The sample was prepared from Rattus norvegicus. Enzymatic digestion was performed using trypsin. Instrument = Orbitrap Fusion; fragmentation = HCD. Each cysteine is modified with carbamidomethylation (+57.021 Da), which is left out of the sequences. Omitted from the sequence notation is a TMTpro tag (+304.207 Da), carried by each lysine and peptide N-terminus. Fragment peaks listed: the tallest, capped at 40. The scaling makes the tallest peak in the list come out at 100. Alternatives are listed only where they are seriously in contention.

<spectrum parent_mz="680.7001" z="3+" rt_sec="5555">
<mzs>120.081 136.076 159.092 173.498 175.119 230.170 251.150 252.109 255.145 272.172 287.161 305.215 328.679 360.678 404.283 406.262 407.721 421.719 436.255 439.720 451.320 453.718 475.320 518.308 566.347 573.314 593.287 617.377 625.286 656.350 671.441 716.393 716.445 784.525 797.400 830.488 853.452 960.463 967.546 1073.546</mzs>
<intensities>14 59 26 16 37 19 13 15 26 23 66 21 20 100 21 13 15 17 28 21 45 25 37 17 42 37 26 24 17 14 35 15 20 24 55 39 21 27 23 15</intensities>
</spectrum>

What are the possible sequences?
TFEDYLHNVVFVPR [high, 99%]

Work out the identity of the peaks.
Imm-F at 120.081, Imm-Y at 136.076, y1 at 175.119, y2-NH3 at 255.145, y2 at 272.172, tag ion at 305.215, b1 at 406.262, y4 at 518.308, y5 at 617.377, y6 at 716.445, b4 at 797.400, y7 at 830.488, b5 at 960.463, y8 at 967.546, b6 at 1073.546